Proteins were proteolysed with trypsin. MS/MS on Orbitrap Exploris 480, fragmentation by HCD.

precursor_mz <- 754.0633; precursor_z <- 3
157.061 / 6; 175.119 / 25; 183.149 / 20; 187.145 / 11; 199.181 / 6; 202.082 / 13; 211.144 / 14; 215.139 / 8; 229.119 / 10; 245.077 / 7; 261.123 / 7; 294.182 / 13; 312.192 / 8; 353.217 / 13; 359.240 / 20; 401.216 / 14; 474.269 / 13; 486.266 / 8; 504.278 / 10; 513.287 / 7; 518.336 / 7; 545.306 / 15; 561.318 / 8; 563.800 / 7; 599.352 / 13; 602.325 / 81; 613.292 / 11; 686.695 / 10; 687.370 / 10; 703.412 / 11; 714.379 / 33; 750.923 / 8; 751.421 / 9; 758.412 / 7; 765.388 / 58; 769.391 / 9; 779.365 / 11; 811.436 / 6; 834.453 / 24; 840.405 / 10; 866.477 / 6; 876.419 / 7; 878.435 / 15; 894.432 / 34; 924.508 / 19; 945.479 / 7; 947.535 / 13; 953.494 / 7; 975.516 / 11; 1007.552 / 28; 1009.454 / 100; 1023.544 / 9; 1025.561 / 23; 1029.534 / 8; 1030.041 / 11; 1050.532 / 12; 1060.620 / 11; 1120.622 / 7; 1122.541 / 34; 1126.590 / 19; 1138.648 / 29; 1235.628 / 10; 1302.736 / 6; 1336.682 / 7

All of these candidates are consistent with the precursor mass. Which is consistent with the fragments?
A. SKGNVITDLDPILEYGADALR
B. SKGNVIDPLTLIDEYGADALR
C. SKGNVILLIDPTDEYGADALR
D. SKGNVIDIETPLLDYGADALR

Option B, SKGNVIDPLTLIDEYGADALR. Tally of matched b and y ions: 9 for A, 19 for B, 10 for C and 9 for D.

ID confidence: near certain, 99%
Peaks accounted for: 1009.454 is y9 | 602.325 is y6 | 765.388 is y7 | 894.432 is y8 | 1122.541 is y10 | 714.379 is b7 | 1138.648 is b11 | 1007.552 is b10-H2O | 175.119 is y1 | 1025.561 is b10 | 183.149 is int(PL-CO) | 359.240 is y3 | 924.508 is b9 | 545.306 is y5 | 211.144 is int(PL) | 599.352 is b6 | 294.182 is int(PLT-H2O) | 474.269 is y4 | 187.145 is int(LT-CO) | 504.278 is b10-H2O++ | 1235.628 is y11 | 229.119 is int(ID) | 215.139 is int(LT) | 561.318 is b11-NH3++ | 312.192 is int(PLT) | 486.266 is b5 | 513.287 is b10++ | 245.077 is int(DE) | 1336.682 is y12 | 1120.622 is b11-H2O | 876.419 is y8-H2O | 811.436 is b8